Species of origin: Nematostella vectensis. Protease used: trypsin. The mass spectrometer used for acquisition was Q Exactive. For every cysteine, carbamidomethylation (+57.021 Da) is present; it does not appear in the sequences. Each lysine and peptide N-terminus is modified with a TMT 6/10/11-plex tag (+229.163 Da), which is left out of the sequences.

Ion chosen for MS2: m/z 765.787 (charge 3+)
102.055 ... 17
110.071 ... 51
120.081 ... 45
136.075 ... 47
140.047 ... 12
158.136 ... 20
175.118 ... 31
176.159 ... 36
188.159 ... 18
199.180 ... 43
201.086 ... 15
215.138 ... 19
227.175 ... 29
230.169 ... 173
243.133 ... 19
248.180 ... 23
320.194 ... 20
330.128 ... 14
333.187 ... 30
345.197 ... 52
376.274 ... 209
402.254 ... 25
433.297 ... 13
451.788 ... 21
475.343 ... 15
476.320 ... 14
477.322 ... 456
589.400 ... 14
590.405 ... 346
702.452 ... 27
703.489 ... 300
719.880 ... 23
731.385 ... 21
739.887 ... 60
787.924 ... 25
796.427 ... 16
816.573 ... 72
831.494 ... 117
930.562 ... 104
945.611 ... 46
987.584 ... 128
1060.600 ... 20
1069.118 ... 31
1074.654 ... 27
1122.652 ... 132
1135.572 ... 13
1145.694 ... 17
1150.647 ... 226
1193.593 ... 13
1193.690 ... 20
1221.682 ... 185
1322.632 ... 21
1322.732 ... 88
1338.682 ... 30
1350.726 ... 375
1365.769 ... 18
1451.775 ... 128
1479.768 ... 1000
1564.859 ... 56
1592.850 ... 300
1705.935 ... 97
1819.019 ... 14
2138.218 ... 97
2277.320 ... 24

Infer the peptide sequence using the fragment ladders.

The precursor m/z of 765.787 at charge 3+ translates to a neutral mass of 2294.339 Da.

y-ion series, C-terminus onward, starting at 19.018 (water plus a proton):
y1 376.274: +357.256 = K(+229.16)
y2 477.322: +101.048 = T
y3 590.405: +113.083 = L/I
y4 703.489: +113.084 = L/I
y5 816.573: +113.084 = L/I
y6 945.611: +129.038 = E
y7 1074.654: +129.043 = E
y8 1145.694: +71.040 = A
y10 1365.769: +220.075 = a gap, perhaps G + Y
Intact peptide (MH+) less the final y ion: 929.58 = a stretch of undetermined residues

b series (read from the N-terminus; start 1.007, a proton):
b1 345.197: +344.190 = D with the terminal +229.16
b2 702.452: +357.255 = K(+229.16)
b3 831.494: +129.042 = E
b4 930.562: +99.068 = V
b5 987.584: +57.022 = G
b6 1150.647: +163.063 = Y
b7 1221.682: +71.035 = A
b8 1350.726: +129.044 = E
b9 1479.768: +129.042 = E
b10 1592.850: +113.082 = L/I
b11 1705.935: +113.085 = L/I
b12 1819.019: +113.084 = L/I
What remains between the final b ion and the whole peptide (MH+, less water)? 458.32 = a gap, perhaps K(+229.16) + T

Matched peptide: DKEVGYAEEILITK. Calculated mass: 2294.334 Da. These steps cannot tell L from I.

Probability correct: 99%
Assigned peaks: y1 (376.274), y2 (477.322), y3 (590.405), y4 (703.489), y5 (816.573), y6 (945.611), y7 (1074.654), y8 (1145.694), y10 (1365.769), b1 (345.197), b2 (702.452), b3 (831.494), b4 (930.562), b5 (987.584), b6 (1150.647), b7 (1221.682), b8 (1350.726), b9 (1479.768), b10 (1592.850), b11 (1705.935), b12 (1819.019), b9-18^2 (731.385), b10-18^2 (787.924), a6 (1122.652), a7 (1193.690), a8 (1322.732), a9 (1451.775), a10 (1564.859), int IL-28 (199.180), int AE (201.086), int IT (215.138), int IL (227.175), int EI (243.133), int AEE (330.128), imm(E) (102.055), imm(Y) (136.075), cleaved tag (230.169)